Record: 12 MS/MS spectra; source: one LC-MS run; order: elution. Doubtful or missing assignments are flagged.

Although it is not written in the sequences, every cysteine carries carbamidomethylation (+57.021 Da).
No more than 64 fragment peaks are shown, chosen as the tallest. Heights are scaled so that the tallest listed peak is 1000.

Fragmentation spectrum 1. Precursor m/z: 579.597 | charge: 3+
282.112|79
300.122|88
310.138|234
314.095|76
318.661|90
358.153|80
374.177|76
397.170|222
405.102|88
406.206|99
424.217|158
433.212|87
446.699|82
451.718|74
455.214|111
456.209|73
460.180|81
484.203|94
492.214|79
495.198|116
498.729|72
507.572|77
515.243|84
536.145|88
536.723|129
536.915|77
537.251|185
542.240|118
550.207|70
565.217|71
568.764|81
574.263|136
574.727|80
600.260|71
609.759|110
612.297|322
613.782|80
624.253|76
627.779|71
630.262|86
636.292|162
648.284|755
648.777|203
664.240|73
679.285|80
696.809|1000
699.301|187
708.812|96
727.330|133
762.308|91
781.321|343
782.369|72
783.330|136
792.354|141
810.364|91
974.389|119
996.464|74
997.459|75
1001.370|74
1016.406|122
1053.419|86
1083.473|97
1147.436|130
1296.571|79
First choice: ESKPPDSSKDECMVK [99%]
Peak identities: 696.809 [y12^2], 648.284 [y11^2], 781.321 [y6], 612.297 [internal-PPDSSK], 310.138 [internal-PPD], 397.170 [internal-PPDS], 537.251 [y4], 636.292 [b6-H2O], 424.217 [b4-H2O], 542.240 [y9^2], 455.214 [y7^2], 1083.473 [y9], 484.203 [internal-PPDSS], 810.364 [b8-H2O], 536.145 [internal-DECM], 515.243 [internal-PDSSK], 446.699 [y7-NH3^2], 507.572 [y13^3], 997.459 [y8+i], 996.464 [y8], 498.729 [y8^2]

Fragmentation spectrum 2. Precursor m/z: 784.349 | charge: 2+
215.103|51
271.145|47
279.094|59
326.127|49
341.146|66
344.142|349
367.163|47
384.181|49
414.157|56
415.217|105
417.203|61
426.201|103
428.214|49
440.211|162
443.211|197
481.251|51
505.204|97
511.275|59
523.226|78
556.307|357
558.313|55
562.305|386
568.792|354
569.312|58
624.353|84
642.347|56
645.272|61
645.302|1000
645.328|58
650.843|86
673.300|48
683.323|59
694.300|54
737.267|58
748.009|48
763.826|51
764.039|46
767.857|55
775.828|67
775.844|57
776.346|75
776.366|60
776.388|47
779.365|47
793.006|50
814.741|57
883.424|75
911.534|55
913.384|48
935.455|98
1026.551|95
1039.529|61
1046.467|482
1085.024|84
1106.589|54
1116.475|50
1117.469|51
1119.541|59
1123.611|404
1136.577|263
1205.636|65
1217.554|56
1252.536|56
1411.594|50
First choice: YDSRPGGYGYGYGR [90%]
Peak identities: 645.302 [y12^2], 1046.467 [y10], 505.204 [b4-NH3], 776.346 [prec-NH3^2+i], 279.094 [b2], 775.844 [prec-NH3^2], 694.300 [y13-NH3^2], 1117.469 [b10+i], 1116.475 [b10], 367.163 [b7^2]
Likely co-fragmented peptide: VDEVPDGAVKPPTNK (2+), giving 215.103 [b2], 344.142 [b3], 443.211 [b4], 556.307 [y5], 911.534 [y9], 1026.551 [y10], 1123.611 [y11]

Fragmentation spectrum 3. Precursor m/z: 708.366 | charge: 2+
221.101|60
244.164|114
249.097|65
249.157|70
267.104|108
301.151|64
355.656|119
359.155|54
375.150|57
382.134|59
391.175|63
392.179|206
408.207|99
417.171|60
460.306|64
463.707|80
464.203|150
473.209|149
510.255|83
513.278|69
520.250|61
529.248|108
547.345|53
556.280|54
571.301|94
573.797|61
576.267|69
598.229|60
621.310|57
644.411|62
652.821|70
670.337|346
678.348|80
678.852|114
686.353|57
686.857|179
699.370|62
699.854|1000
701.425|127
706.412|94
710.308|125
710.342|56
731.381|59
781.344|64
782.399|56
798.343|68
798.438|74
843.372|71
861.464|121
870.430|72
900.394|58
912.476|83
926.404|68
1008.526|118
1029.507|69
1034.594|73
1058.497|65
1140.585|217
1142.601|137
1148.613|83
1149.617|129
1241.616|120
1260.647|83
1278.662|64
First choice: RGGHFCGATLIAR [99%]
Peak identities: 699.854 [prec-NH3^2], 464.203 [b9-NH3^2], 701.425 [y7], 861.464 [y8], 1241.616 [b12], 1008.526 [y9], 529.248 [b10^2], 408.207 [b4], 463.707 [b9-H2O^2], 843.372 [b8], 926.404 [b9-H2O], 699.370 [prec-H2O^2], 644.411 [y6], 520.250 [b10-H2O^2], 621.310 [b12^2]
Likely co-fragmented peptide: HEDTNLASSTIVK (2+), giving 382.134 [b3], 547.345 [y5], 710.308 [b6], 781.344 [b7], 1148.613 [y11]

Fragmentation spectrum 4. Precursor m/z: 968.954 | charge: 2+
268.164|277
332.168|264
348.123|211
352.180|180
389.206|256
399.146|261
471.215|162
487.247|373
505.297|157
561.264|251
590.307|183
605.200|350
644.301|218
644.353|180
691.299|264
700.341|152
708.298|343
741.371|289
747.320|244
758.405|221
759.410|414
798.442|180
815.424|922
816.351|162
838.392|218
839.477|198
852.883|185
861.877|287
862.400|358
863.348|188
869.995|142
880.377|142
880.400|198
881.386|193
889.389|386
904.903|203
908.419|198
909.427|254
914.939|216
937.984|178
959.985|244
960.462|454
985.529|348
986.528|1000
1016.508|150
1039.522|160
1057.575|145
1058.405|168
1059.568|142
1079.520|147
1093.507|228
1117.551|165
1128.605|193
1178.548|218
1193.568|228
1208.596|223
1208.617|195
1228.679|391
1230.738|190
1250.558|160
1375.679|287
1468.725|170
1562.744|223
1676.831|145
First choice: TLPCEETVVAPSEPHDR [60%]; alternatively something else [40%]
Peak identities: 960.462 [prec-NH3^2], 861.877 [y15^2], 909.427 [y16-H2O^2], 908.419 [y8], 852.883 [y15-H2O^2]

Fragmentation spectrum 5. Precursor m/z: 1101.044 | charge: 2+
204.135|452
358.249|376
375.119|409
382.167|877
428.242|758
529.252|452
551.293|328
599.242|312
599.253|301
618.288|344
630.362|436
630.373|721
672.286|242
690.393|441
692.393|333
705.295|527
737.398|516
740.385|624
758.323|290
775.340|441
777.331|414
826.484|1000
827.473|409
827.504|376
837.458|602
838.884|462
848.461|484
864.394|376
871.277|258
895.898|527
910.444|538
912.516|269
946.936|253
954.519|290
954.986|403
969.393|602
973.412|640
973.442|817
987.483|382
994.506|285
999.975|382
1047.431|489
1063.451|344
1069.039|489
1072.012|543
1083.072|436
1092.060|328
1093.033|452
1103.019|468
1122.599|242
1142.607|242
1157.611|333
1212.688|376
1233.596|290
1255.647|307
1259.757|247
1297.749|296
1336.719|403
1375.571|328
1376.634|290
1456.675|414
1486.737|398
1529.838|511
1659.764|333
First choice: M[+15.9949]QQASAAASEAQGQPVCLLPK [60%]; alternatively something else [40%]
Peak identities: 826.484 [y7], 973.412 [b10-H2O], 740.385 [y14-H2O^2], 1069.039 [prec-CH4SO^2], 775.340 [b8], 630.362 [y5], 954.986 [y19-NH3^2], 1375.571 [b14], 758.323 [b8-NH3], 1122.599 [y10-NH3]

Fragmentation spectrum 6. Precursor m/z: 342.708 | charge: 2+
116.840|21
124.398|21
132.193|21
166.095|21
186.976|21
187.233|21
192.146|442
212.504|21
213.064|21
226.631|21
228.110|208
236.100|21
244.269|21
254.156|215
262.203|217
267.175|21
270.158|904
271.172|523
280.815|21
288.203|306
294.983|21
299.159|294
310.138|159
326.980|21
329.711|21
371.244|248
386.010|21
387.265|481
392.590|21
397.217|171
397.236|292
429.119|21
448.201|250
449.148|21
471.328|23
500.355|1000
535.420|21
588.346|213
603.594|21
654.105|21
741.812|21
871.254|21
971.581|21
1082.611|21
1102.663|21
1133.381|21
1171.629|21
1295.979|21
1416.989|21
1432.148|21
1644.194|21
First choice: GGPGKLR [60%]; alternatively something else [40%]
Peak identities: 271.172 [y2-NH3], 288.203 [y2], 397.217 [b5]

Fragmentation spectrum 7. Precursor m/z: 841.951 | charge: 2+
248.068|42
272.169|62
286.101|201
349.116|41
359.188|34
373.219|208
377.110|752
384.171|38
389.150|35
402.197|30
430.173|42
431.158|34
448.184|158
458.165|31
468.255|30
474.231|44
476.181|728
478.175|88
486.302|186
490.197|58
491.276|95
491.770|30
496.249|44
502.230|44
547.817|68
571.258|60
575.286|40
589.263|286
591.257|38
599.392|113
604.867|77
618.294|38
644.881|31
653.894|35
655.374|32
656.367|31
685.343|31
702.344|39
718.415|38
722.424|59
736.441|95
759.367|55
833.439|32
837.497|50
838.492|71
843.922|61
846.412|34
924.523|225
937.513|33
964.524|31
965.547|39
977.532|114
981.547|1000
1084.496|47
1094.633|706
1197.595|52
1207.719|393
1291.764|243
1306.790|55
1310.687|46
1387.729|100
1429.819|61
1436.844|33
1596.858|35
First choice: SCEVIIGSTHILTPR [99%]
Peak identities: 981.547 [y9], 377.110 [b3], 476.181 [b4], 1094.633 [y10], 1207.719 [y11], 589.263 [b5], 924.523 [y8], 373.219 [y3], 486.302 [y4], 448.184 [a4], 599.392 [y5], 736.441 [y6], 491.276 [y9^2], 547.817 [y10^2], 272.169 [y2], 571.258 [b5-H2O], 1306.790 [y12], 759.367 [b7], 1197.595 [b11], 837.497 [y7], 1084.496 [b10], 1310.687 [b12], 502.230 [internal-CEVI], 248.068 [b2], 349.116 [a3], 702.344 [b6], 718.415 [y13^2], 389.150 [internal-CEV], 653.894 [y12^2], 846.412 [b8], 833.439 [prec-NH3^2], 458.165 [b4-H2O], 644.881 [y12-H2O^2], 964.524 [y9-NH3]

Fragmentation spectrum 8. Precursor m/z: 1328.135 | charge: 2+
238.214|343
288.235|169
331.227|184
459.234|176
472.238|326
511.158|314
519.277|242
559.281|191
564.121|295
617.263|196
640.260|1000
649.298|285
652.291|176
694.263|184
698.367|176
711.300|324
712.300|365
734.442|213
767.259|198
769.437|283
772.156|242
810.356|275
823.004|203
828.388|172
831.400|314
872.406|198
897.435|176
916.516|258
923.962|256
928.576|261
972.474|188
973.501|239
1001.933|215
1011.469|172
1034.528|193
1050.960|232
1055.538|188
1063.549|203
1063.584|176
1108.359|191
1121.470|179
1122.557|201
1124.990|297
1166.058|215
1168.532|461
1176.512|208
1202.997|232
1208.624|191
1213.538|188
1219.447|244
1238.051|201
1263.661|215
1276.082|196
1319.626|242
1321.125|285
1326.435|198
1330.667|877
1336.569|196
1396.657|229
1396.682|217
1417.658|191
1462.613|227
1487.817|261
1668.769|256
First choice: [-17.0265]-QLGDNEAVTQEIVGCAHLENYALK [90%]
Peak identities: 640.260 [b6], 1168.532 [b11], 711.300 [b7], 810.356 [b8], 1668.769 [b16], 1319.626 [prec-NH3^2], 331.227 [y3], 694.263 [b7-NH3]

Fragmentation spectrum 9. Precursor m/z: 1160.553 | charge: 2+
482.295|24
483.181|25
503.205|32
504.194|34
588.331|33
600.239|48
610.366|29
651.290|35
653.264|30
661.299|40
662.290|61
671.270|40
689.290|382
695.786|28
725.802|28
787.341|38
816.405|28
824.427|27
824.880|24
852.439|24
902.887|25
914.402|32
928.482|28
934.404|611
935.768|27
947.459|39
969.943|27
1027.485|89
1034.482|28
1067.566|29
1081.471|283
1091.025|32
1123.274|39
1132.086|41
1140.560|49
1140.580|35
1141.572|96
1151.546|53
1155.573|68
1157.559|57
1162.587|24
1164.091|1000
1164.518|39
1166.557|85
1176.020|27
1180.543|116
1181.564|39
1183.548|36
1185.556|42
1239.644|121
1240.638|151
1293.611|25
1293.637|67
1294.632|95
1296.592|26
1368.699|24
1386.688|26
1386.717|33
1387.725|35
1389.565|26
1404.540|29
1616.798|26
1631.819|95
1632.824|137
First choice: ATSGGEWPQILVFPEGTCTNR [90%]
Peak identities: 934.404 [y8], 689.290 [b7], 1081.471 [y9], 1240.638 [b12+i], 1632.824 [y14+i], 1239.644 [b12], 1180.543 [y10], 1294.632 [y11+i], 1631.819 [y14], 1027.485 [b10], 1293.637 [y11], 1151.546 [prec-H2O^2], 1140.560 [b11], 661.299 [a7], 671.270 [b7-H2O], 651.290 [y5], 1387.725 [b13+i], 1386.717 [b13], 503.205 [b6], 914.402 [b9], 816.405 [y14^2], 1368.699 [b13-H2O]

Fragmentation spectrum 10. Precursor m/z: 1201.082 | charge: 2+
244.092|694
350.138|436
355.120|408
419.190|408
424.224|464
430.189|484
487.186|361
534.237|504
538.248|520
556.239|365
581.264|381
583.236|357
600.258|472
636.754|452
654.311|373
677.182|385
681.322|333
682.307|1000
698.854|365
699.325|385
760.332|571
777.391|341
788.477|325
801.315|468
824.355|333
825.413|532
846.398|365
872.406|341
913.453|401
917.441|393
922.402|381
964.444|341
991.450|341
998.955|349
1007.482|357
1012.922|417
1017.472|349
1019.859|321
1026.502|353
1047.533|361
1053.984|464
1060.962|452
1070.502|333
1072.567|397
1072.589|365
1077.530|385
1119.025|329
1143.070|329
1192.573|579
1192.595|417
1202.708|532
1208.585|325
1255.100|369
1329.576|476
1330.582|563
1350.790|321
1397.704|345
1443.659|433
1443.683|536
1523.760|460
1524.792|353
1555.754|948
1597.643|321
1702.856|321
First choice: QDQDIVFLIDGSGSISSTDFEK [90%]
Peak identities: 682.307 [b6-NH3], 1555.754 [y15], 244.092 [b2], 1192.573 [prec-NH3^2], 1330.582 [y13+i], 538.248 [y4], 1329.576 [y13], 600.258 [b5], 355.120 [b3-NH3], 1072.567 [b9], 699.325 [b6], 846.398 [b7], 487.186 [b4], 583.236 [b5-NH3], 681.322 [b6-H2O], 1070.502 [y10]

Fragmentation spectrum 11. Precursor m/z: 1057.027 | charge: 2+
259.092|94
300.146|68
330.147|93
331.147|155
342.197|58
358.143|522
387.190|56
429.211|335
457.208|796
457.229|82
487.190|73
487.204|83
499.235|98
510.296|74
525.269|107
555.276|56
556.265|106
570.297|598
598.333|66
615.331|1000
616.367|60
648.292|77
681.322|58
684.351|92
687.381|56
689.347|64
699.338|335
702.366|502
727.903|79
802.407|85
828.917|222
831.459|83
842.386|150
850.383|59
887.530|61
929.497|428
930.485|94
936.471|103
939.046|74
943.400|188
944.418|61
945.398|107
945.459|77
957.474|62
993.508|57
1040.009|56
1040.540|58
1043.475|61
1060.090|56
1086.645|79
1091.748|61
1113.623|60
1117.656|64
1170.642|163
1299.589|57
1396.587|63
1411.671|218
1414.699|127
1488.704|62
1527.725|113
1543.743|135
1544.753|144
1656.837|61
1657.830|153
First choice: [-17.0265]-QM[+15.9949]VVLEDELQNISPEELK [90%]
Peak identities: 615.331 [y5], 457.208 [b4], 570.297 [b5], 358.143 [b3], 702.366 [y6], 929.497 [y8], 699.338 [b6], 828.917 [y14^2], 1411.671 [b12], 943.400 [b8], 1170.642 [y10], 1544.753 [y13+i], 1543.743 [y13], 1414.699 [y12], 259.092 [internal-EE], 330.147 [a3], 684.351 [y6-H2O], 487.204 [internal-LEDE], 457.229 [internal-VLED], 1656.837 [y14], 681.322 [b6-H2O], 1040.540 [y9-NH3]

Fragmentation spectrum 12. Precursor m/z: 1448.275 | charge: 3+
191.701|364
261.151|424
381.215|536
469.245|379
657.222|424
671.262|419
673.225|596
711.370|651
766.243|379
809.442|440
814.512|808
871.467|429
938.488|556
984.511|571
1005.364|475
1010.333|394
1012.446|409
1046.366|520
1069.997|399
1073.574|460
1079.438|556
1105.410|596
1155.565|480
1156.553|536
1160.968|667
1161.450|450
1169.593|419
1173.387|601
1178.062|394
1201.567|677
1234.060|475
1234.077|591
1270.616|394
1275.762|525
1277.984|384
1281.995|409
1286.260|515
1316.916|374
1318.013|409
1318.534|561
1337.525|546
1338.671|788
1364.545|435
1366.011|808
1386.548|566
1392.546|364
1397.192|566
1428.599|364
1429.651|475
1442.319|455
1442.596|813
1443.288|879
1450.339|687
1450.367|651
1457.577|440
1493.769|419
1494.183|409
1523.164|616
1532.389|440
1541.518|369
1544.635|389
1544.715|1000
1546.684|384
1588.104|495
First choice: TCNCETEDYGEKFDENDVITCFANFETDEVELSYAK [90%]
Peak identities: 1544.715 [y13], 1442.596 [prec-NH3^3], 1173.387 [b9], 938.488 [y8], 381.215 [y3], 809.442 [y7], 1364.545 [b22^2], 1012.446 [y17^2], 1281.995 [b21-H2O^2], 1010.333 [b8]

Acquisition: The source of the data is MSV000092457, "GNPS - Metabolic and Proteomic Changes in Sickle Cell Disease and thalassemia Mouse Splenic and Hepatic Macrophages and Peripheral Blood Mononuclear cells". Biological source: Mus musculus. Experimental condition: material: spleen macrophages; health: beta-thalassemia; genotype: Hbbth3/+ (heterozygous beta1/beta2 globin deletion). Proteins were subjected to digestion with trypsin. MS used: timsTOF Pro 2.